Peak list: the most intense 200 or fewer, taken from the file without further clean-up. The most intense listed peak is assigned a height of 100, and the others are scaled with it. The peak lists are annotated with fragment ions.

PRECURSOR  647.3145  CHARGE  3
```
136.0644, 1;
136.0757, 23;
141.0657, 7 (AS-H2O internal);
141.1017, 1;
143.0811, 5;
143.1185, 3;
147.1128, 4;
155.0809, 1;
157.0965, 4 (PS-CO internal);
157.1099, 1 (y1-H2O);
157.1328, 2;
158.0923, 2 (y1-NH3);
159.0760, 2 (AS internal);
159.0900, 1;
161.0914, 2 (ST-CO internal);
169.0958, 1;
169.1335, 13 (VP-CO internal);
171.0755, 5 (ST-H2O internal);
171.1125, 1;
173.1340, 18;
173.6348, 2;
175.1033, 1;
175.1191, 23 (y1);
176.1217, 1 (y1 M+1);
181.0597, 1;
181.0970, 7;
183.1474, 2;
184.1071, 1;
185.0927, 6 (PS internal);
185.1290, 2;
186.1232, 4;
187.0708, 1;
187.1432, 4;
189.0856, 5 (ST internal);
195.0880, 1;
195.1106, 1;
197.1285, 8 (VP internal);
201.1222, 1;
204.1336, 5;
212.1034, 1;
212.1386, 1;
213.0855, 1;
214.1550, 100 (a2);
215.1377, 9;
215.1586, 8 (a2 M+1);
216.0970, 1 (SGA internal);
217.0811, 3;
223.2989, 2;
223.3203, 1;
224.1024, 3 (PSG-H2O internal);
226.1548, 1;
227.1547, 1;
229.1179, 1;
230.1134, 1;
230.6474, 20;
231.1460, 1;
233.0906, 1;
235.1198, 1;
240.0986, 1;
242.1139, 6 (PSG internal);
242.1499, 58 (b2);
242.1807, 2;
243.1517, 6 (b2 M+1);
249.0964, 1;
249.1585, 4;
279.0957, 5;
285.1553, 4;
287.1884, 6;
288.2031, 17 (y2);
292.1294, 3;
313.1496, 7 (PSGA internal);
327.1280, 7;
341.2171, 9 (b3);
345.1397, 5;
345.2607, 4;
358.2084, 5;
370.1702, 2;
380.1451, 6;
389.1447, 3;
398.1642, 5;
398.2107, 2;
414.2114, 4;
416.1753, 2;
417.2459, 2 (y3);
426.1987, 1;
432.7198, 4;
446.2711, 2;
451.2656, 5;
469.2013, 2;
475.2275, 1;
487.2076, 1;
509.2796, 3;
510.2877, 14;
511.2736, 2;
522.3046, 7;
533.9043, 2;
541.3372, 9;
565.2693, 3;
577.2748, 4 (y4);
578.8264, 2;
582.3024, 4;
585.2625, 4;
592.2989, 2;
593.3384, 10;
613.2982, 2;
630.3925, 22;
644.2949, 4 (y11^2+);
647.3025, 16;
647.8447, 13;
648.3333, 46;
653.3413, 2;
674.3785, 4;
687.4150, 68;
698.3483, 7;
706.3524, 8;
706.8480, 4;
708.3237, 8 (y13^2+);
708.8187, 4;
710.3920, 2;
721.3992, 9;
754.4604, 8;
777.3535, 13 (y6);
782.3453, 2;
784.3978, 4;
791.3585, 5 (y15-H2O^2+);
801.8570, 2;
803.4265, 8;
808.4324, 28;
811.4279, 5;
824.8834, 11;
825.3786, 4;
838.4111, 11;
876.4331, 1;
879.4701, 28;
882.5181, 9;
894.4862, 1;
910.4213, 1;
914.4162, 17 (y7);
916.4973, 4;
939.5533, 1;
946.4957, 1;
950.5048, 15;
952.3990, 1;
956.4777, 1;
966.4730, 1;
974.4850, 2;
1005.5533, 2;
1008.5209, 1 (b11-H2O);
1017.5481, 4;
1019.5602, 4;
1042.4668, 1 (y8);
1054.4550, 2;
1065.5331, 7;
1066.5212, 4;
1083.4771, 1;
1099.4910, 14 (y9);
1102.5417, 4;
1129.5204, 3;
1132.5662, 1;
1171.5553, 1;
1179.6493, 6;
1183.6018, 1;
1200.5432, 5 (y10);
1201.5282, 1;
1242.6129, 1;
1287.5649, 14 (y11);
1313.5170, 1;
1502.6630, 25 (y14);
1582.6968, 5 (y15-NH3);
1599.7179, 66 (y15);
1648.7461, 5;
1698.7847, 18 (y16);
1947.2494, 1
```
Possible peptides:
1. [Carbamidomethyl]-AIVPSGASTGQHEAC[Carbamidomethyl]ELR 0.70

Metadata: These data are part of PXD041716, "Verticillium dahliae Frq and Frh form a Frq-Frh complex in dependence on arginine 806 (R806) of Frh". The analysed material came from Verticillium dahliae JR2. Sample details: strain: JR2; material: mycelium; medium: simulated xylem medium; time: 2 days; extract: GFP pull-down eluate. Peptides were generated by digestion with trypsin. The experiment used Q Exactive HF as its mass spectrometer. Charge deconvolution was applied to those fragments whose charge was readable.